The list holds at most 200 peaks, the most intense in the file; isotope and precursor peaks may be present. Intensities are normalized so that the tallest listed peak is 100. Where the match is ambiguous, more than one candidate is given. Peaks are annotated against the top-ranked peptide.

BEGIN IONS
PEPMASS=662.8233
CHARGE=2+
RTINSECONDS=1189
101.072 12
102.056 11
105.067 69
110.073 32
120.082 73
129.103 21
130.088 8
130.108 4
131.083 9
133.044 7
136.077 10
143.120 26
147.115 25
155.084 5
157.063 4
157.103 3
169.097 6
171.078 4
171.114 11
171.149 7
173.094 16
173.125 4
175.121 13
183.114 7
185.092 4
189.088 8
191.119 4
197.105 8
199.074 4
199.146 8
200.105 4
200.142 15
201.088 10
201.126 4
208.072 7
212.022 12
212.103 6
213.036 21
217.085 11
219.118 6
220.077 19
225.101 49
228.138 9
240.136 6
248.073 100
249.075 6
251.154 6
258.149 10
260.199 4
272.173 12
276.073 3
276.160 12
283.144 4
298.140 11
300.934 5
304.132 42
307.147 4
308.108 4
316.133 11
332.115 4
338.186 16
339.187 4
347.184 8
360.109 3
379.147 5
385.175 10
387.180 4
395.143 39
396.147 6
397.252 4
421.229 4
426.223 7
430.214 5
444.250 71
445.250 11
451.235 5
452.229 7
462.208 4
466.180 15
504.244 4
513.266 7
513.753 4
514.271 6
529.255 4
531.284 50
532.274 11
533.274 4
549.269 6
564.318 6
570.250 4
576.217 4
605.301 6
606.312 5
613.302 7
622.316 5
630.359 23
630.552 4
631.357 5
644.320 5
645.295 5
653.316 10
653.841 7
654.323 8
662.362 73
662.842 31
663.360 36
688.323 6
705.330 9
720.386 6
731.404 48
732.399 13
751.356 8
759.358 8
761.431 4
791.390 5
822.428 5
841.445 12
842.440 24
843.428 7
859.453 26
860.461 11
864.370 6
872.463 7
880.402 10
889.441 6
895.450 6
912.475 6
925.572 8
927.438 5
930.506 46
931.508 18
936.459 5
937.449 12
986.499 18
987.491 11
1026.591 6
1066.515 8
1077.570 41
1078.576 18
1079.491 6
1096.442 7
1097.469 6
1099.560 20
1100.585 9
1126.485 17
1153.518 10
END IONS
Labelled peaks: {"248.073": "b2", "120.082": "imm. F", "444.250": "y4", "531.284": "y5", "731.404": "y7", "930.506": "y9", "1077.570": "y10", "395.143": "b3", "859.453": "y8", "147.115": "y1", "842.440": "y8-NH3", "630.359": "y6", "129.103": "y1-H2O", "220.077": "a2", "931.508": "y9 13C", "1078.576": "y10 13C", "173.094": "internal AE-CO", "466.180": "b4", "101.072": "imm. Q", "841.445": "y8-H2O", "276.160": "y2", "445.250": "y4 13C", "102.056": "imm. E", "860.461": "y8 13C", "258.149": "y2-H2O", "385.175": "internal SPAE", "201.088": "internal AE", "130.088": "y1-NH3", "513.266": "y5-H2O", "183.114": "internal TV-H2O", "133.044": "imm. C(cam)", "249.075": "b2 13C", "396.147": "b3 13C", "864.370": "b8-NH3", "219.118": "internal FA", "379.147": "internal C[+57.0215]FA", "631.357": "y6 13C", "201.126": "internal TV", "191.119": "internal FA-CO", "308.108": "internal C[+57.0215]F", "130.108": "y1-H2O 13C", "200.105": "internal AQ", "421.229": "y8-H2O++"}
Proposed sequence: SC[+57.0215]FAQTVSPAEK
Conf.: 0.99
Monoisotopic mass: 1323.6129 Da
Error: +14.4 ppm
Intensity explained: 45%
Bonds covered: 9 of 11
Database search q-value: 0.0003
From protein: Fascin (FSCN1, Q16658)
Protein positions: 120-131
Protein's organism: Homo sapiens
Termini: one end was not made by the enzyme

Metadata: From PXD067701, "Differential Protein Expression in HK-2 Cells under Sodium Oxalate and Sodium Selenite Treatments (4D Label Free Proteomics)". Organism of origin: Homo sapiens. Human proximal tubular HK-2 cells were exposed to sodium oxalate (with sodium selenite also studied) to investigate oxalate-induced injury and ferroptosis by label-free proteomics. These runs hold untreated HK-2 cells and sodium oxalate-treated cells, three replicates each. The peptides result from digestion with trypsin. Mass spectrometer Q Exactive, fragmentation HCD.